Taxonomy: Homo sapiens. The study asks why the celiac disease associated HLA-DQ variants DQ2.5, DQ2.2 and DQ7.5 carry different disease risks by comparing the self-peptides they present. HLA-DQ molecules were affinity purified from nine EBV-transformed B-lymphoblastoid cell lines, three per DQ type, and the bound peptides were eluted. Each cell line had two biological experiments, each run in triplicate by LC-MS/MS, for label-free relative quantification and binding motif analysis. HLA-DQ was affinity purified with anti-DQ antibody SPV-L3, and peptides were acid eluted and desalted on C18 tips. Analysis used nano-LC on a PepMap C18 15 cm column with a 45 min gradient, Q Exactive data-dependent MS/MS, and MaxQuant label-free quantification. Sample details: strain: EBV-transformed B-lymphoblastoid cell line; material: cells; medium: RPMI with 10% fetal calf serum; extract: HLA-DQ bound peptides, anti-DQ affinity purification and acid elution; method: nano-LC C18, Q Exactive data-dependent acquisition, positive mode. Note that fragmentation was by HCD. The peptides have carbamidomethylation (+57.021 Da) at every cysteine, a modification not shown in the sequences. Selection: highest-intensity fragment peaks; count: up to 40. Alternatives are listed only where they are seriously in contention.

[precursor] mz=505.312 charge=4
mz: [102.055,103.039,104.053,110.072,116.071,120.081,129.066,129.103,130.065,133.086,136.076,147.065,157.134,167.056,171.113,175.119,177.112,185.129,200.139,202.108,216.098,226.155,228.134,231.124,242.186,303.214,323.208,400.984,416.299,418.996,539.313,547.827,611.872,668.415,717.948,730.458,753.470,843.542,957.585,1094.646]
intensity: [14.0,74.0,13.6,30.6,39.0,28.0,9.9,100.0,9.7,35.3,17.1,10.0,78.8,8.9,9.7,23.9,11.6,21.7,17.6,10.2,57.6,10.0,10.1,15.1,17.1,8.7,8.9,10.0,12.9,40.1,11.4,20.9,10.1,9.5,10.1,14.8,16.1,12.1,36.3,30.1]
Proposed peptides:
1. ALTNIAVLKHNLNSLIKR (99%)
PTMs: none | Elemental formula: C90H160N28O24 | Calculated monoisotopic mass: 2017.2160 Da | Share of listed intensity explained: 40% | Bonds covered: 12 of 17 | From protein: HLA class II histocompatibility antigen, DQ alpha 1 chain (HLA-DQA1, P01909) | Protein's organism: Homo sapiens | Precursor neutral mass: 2017.219 Da | Order not fixed by the main ion series: A1-L2, T3-I5, N13-L15
What each peak is:
110.072  imm H
157.134  a2
175.119  y1
185.129  b2
200.139  y3-NH3++
303.214  y2
416.299  y3
539.313  y9-NH3++
547.827  y9++
611.872  y10++
668.415  y11++
717.948  y12++
730.458  y6
753.470  y13++
843.542  y7
957.585  y8
1094.646  y9